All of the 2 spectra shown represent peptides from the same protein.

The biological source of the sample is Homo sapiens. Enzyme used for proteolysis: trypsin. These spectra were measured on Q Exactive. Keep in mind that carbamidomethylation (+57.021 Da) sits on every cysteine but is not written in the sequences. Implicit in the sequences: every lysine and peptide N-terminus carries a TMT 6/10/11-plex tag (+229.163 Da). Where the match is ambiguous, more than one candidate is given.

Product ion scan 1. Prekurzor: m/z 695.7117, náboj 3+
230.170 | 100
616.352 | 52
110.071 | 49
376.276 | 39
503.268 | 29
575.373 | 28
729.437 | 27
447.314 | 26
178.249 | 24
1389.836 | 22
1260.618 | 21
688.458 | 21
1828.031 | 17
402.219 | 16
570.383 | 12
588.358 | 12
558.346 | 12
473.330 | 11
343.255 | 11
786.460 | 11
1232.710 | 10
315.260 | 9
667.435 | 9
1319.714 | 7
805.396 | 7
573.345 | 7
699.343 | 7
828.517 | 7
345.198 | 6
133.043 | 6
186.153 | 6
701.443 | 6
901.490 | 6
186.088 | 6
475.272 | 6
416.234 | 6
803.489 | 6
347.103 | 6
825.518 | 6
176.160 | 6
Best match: GDTLIGQCADHLQAK
Estimated confidence: 0.99
Ion assignments:
230.170 | 100 <intact tag>
616.352 | 52 <b(4)>
110.071 | 49 <imm(H)>
376.276 | 39 <y(1)>
503.268 | 29 <b(3)>
575.373 | 28 <y(3)>
729.437 | 27 <b(5)>
447.314 | 26 <y(2)>
178.249 | 24 <?>
1389.836 | 22 <?>
1260.618 | 21 <b(10)>
688.458 | 21 <y(4)>
1828.031 | 17 <?>
402.219 | 16 <b(2)>
570.383 | 12 <?>
588.358 | 12 <a(4)>
558.346 | 12 <y(3)-NH3>
473.330 | 11 <?>
343.255 | 11 <?>
786.460 | 11 <b(6)>
1232.710 | 10 <?>
315.260 | 9 <?>
667.435 | 9 <?>
1319.714 | 7 <?>
805.396 | 7 <?>
573.345 | 7 <?>
699.343 | 7 <b(11)²⁺>
828.517 | 7 <?>
345.198 | 6 <?>
133.043 | 6 <imm(C(cam))>
186.153 | 6 <?>
701.443 | 6 <a(5)>
901.490 | 6 <?>
186.088 | 6 <GQ internal>
475.272 | 6 <a(3)>
416.234 | 6 <?>
803.489 | 6 <?>
347.103 | 6 <CAD internal>
825.518 | 6 <y(5)>
176.160 | 6 <?>

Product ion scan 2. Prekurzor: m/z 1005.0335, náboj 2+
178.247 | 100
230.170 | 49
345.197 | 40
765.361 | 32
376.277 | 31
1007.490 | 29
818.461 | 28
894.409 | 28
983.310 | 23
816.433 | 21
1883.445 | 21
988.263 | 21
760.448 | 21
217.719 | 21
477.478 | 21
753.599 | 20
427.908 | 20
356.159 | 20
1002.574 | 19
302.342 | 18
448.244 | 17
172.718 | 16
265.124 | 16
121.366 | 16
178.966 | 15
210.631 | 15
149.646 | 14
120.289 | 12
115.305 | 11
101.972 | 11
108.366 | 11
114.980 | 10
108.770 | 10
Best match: DYQEEIAIAQENK
Estimated confidence: 0.99
Ion assignments:
178.247 | 100 <?>
230.170 | 49 <intact tag>
345.197 | 40 <b(1)>
765.361 | 32 <b(4)>
376.277 | 31 <y(1)>
1007.490 | 29 <b(6)>
818.461 | 28 <y(5)>
894.409 | 28 <b(5)>
983.310 | 23 <?>
816.433 | 21 <?>
1883.445 | 21 <?>
988.263 | 21 <?>
760.448 | 21 <?>
217.719 | 21 <?>
477.478 | 21 <?>
753.599 | 20 <?>
427.908 | 20 <?>
356.159 | 20 <?>
1002.574 | 19 <y(7)>
302.342 | 18 <?>
448.244 | 17 <?>
172.718 | 16 <?>
265.124 | 16 <?>
121.366 | 16 <?>
178.966 | 15 <?>
210.631 | 15 <?>
149.646 | 14 <?>
120.289 | 12 <?>
115.305 | 11 <?>
101.972 | 11 <?>
108.366 | 11 <?>
114.980 | 10 <?>
108.770 | 10 <?>

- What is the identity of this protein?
  Nesprin-1 (SYNE1, Q8NF91).